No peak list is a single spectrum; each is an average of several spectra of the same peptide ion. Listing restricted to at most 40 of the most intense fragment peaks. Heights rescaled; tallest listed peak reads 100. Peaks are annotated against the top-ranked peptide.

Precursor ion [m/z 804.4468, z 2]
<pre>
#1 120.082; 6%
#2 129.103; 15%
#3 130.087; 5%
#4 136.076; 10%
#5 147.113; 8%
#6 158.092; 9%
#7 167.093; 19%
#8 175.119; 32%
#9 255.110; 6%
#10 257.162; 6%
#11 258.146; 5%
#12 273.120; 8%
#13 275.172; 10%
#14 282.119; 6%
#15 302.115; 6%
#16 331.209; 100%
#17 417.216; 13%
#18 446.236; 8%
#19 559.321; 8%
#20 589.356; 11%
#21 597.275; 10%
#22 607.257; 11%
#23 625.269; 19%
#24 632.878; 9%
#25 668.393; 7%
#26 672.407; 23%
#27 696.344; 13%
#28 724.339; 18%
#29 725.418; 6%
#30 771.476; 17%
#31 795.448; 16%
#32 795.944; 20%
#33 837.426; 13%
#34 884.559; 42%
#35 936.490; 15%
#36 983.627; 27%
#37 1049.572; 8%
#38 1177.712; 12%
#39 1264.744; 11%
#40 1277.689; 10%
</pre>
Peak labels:
158.092: y1-NH3
175.119: y1
255.110: b3-H2O
257.162: y2-NH3
273.120: b3
282.119: int. SH[Carbamidomethyl]
331.209: y3
446.236: y4
559.321: y5
589.356: y10 2+
597.275: a6
607.257: b6-H2O
625.269: b6
632.878: y11 2+
668.393: y12 2+
672.407: y6
696.344: a7
724.339: b7
725.418: y13 2+
771.476: y7
795.448: p-H2O 2+
795.944: p-NH3 2+
837.426: b8
884.559: y8
936.490: b9
983.627: y9
1049.572: b10
1177.712: y10
1264.744: y11
1277.689: b12
Likeliest peptide: GTNASH[Carbamidomethyl]VLVLIDGVR, probability 0.99
Mods: carbamidomethylation on H6; Elemental formula: C69H118N22O22; Explained intensity: 84%; Bond coverage: 12 of 14; Protein match: Vitamin B12 transporter BtuB (btuB, P06129); Location: 90-104; Protein's organism: Escherichia coli

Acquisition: In terms of species, the sample is from Escherichia coli. Precursors were fragmented using HCD.